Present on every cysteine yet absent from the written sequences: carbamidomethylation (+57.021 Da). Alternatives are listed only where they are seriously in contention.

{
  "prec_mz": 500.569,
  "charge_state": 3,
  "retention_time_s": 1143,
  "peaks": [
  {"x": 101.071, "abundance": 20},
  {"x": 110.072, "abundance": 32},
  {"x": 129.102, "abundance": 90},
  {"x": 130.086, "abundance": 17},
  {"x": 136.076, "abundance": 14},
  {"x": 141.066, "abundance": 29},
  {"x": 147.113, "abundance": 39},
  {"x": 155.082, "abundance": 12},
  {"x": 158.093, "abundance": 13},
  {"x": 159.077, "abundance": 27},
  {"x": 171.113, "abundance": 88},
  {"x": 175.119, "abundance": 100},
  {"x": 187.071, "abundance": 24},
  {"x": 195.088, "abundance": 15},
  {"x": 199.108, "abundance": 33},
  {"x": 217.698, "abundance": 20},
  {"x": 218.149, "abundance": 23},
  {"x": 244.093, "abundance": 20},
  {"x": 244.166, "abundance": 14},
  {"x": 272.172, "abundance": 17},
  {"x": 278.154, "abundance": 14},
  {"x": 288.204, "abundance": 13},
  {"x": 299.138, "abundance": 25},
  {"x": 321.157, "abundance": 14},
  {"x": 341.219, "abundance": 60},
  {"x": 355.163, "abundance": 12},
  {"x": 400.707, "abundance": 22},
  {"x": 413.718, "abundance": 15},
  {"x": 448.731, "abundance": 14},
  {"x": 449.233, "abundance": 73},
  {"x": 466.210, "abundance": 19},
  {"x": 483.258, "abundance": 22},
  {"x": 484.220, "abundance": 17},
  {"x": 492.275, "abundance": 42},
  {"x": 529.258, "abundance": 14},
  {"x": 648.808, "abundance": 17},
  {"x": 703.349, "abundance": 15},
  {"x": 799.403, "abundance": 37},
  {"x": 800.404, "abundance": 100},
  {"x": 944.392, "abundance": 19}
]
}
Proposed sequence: ADQLKDEGNNHMK
Match confidence: very likely
Also possible: none
PTMs: none; Matched intensity: 26%; Bond coverage: 5 of 12; Neutral mass: 1498.685 Da; Order taken from the database: A1-D2, Q3-K5, D6-N9, N10-H11
Fragment assignments: imm(Q) 101.07, imm(H) 110.07, y(1)-H2O+ 129.10, y(1)-NH3+ 130.09, y(1)+ 147.11, a(2)+ 159.08, b(2)+ 187.07, y(2)+ 278.15, y(4)+ 529.26, y(11)-NH3++ 648.81, y(8)+ 944.39

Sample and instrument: The sample was obtained from Homo sapiens. Conditions of this sample: material: brain tissue; clinical group: idiopathic Parkinson's disease. The proteins had been digested by trypsin. Instrument: Q Exactive HF; fragmentation: HCD.